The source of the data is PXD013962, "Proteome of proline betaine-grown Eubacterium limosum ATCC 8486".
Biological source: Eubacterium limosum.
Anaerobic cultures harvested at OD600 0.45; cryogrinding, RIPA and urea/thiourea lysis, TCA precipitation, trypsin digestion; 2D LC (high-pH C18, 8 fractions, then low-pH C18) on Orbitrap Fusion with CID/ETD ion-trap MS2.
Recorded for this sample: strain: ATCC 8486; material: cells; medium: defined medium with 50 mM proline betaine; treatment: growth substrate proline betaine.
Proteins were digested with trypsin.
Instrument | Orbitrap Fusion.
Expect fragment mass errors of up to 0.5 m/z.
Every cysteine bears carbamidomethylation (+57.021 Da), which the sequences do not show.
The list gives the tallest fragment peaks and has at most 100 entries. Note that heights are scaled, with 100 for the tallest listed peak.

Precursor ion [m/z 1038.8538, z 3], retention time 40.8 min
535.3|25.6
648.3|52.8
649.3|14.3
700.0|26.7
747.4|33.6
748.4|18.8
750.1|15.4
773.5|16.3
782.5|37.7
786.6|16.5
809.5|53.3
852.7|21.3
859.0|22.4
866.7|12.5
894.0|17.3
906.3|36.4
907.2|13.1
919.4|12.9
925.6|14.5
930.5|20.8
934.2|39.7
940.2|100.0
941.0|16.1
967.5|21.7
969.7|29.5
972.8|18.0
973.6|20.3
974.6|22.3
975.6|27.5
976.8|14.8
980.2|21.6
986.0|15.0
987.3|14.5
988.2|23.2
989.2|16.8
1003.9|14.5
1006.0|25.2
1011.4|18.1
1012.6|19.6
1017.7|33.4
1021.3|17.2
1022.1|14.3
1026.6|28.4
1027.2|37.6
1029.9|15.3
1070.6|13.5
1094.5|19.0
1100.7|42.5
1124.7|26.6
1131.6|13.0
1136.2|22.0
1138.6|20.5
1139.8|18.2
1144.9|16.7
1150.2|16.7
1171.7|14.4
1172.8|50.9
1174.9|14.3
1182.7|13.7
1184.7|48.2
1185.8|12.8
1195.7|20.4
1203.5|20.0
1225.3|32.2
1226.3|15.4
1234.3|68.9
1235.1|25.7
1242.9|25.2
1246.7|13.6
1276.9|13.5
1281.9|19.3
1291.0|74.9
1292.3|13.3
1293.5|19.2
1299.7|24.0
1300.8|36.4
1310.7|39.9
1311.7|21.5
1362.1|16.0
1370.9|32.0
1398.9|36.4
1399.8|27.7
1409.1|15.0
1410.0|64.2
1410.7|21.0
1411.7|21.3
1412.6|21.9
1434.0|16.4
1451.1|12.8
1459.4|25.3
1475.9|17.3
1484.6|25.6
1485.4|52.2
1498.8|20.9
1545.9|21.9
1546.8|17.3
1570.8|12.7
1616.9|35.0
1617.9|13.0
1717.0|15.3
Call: VGVIGAGTMGSGIAQVFASTDGYEVVLCDIK - 99%
Precursor error: -0.6 ppm
Bond coverage: 16 of 30
Taxon: Eubacterium limosum
Annotated peaks:
* 535.3 = y4
* 648.3 = y5
* 747.4 = y6
* 975.6 = y8
* 1138.6 = y9
* 1195.7 = y10
* 1310.7 = y11
* 1411.7 = y12
* 1498.8 = y13
* 750.1 = y13²⁺
* 1717.0 = y15
* 859.0 = y15²⁺
* 972.8 = y17²⁺
* 930.5 = b11
* 1100.7 = b13
* 1171.7 = b14
* 1299.7 = b15
* 1398.9 = b16
* 700.0 = b16²⁺
* 1545.9 = b17
* 773.5 = b17²⁺
* 1616.9 = b18
* 852.7 = b19²⁺
* 1070.6 = b23²⁺
* 1184.7 = b25²⁺
* 1234.3 = b26²⁺
* 1291.0 = b27²⁺
* 1370.9 = b28²⁺
* 894.0 = b20-H2O²⁺
* 980.2 = b22-H2O²⁺
* 1225.3 = b26-H2O²⁺
* 1475.9 = b30-H2O²⁺
* 649.3 = y5+i
* 748.4 = y6+i
* 1139.8 = y9+i
* 1311.7 = y11+i
* 1399.8 = b16+i
* 1412.6 = y12+i
* 1546.8 = b17+i
* 1617.9 = b18+i